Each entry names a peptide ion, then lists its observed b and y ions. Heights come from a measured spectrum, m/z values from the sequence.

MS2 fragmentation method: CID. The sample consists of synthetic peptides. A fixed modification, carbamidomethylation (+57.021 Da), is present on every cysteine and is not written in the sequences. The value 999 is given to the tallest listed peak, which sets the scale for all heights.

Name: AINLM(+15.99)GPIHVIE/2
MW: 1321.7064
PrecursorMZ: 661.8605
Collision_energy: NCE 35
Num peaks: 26
261.14 110 y2
299.17 100 b3
360.21 30 y3
382.72 50 y7^2+
412.26 70 b4
456.24 40 y8^2+
482.26 150 b9^2+
497.27 180 y4
512.78 80 y9^2+
531.79 739 b10^2+
559.29 250 b5
569.80 320 y10^2+
588.33 999 b11^2+
610.36 120 y5
616.31 180 b6
626.34 110 y11^2+
707.41 130 y6
713.37 20 b7
764.43 430 y7
826.45 100 b8
911.47 230 y8
963.51 90 b9
1024.55 120 y9
1062.58 400 b10
1138.59 90 y10
1175.66 150 b11

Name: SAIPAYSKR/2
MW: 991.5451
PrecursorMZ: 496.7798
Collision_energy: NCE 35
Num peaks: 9
159.08 20 b2
175.12 10 y1
272.16 90 b3
361.20 999 y6^2+
390.25 20 y3
417.75 240 y7^2+
553.31 50 y4
624.35 30 y5
721.40 879 y6

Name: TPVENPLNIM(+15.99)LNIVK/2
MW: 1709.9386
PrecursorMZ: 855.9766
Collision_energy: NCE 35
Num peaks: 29
298.18 50 b3
359.27 20 y3
427.22 120 b4
473.31 70 y4
480.78 10 y8^2+
541.26 290 b5
585.85 60 y10^2+
586.39 120 y5
638.31 10 b6
642.87 80 y11^2+
707.39 20 y12^2+
733.43 410 y6
751.40 70 b7
756.93 30 y13^2+
805.45 140 y14^2+
846.51 260 y7
865.44 40 b8
960.55 240 y8
978.53 110 b9
1073.64 60 y9
1125.56 40 b10
1170.69 999 y10
1238.64 30 b11
1284.73 320 y11
1352.69 30 b12
1413.78 200 y12
1465.77 40 b13
1512.85 40 y13
1564.84 40 b14

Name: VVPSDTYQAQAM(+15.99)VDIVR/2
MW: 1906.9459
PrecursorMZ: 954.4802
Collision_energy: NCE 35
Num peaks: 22
387.27 10 y3
502.30 20 y4
509.77 10 y9^2+
601.37 10 y5
748.40 30 y6
762.37 20 b7
763.37 10 y13^2+
819.44 60 y7
855.41 999 y15^2+
890.43 70 b8
904.95 20 y16^2+
1018.53 60 y9
1089.52 30 b10
1146.59 40 y10
1160.56 20 b11
1307.59 10 b12
1309.66 20 y11
1406.66 20 b13
1410.70 20 y12
1634.77 10 b15
1709.82 10 y15
1733.84 10 b16

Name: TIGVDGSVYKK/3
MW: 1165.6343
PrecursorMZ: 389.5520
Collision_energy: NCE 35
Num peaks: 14
147.11 10 y1
215.14 330 b2
272.16 20 b3
341.20 80 y6^2+
371.23 50 b4
398.71 40 y7^2+
438.27 20 y3
448.25 40 y8^2+
476.76 999 y9^2+
486.26 10 b5
510.77 30 b10^2+
533.30 60 y10^2+
681.39 10 y6
796.42 10 y7

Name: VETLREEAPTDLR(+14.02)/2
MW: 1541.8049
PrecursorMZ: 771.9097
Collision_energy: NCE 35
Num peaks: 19
302.22 529 y2
513.27 10 b9^2+
550.79 10 y9^2+
563.79 10 b10^2+
599.35 30 b5
607.33 10 y10^2+
615.35 60 y5
621.30 10 b11^2+
657.85 170 y11^2+
686.38 110 y6
722.38 10 y12^2+
728.39 50 b6
815.43 30 y7
857.44 100 b7
928.47 60 b8
944.47 40 y8
1126.57 10 b10
1241.60 999 b11
1354.68 30 b12

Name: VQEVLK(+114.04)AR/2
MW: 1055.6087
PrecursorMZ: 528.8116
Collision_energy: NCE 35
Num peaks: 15
175.12 40 y1
228.13 340 b2
246.16 150 y2
357.18 240 b3
406.24 30 b6^2+
415.25 10 y6^2+
456.25 170 b4
479.28 110 y7^2+
488.29 340 y3
569.33 90 b5
601.38 519 y4
700.45 360 y5
811.47 140 b6
829.49 999 y6
882.50 60 b7

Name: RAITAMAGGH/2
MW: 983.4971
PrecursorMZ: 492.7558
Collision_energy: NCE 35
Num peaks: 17
156.08 230 y1
213.10 90 y2
270.12 130 y3
322.68 20 b6^2+
341.16 180 y4
358.20 10 b7^2+
386.71 20 b8^2+
442.28 30 b4
472.20 70 y5
513.31 60 b5
543.23 40 y6
644.28 250 y7
715.39 280 b7
757.37 10 y8
772.41 200 b8
828.40 40 y9
829.43 999 b9

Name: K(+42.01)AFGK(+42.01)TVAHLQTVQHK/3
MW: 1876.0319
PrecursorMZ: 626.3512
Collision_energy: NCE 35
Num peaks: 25
242.15 100 b2
284.17 20 y2
389.22 90 b3
427.25 10 y7^2+
495.78 20 y8^2+
511.30 20 y4
512.78 30 b9^2+
531.30 30 y9^2+
569.32 20 b10^2+
580.83 30 y10^2+
612.35 30 y5
616.35 60 b5
683.88 10 b12^2+
716.41 40 y12^2+
717.39 20 b6
733.41 10 b13^2+
740.40 20 y6
744.92 220 y13^2+
797.44 20 b14^2+
816.46 10 b7
818.45 999 y14^2+
853.49 110 y7
865.97 50 b15^2+
990.55 20 y8
1061.59 10 y9

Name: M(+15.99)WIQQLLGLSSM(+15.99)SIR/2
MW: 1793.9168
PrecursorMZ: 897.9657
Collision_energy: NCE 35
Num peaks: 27
334.12 60 b2
375.24 50 y3
447.21 150 b3
522.27 40 y4
575.26 50 b4
609.30 190 y5
674.87 10 y12^2+
696.33 689 y6
703.32 70 b5
731.41 20 y13^2+
809.42 160 y7
816.41 230 b6
824.45 20 y14^2+
866.44 999 y8
929.49 320 b7
979.52 390 y9
986.51 100 b8
1092.61 190 y10
1099.60 440 b9
1186.63 120 b10
1220.67 150 y11
1273.66 10 b11
1348.73 230 y12
1420.70 50 b12
1461.81 80 y13
1507.73 20 b13
1620.81 40 b14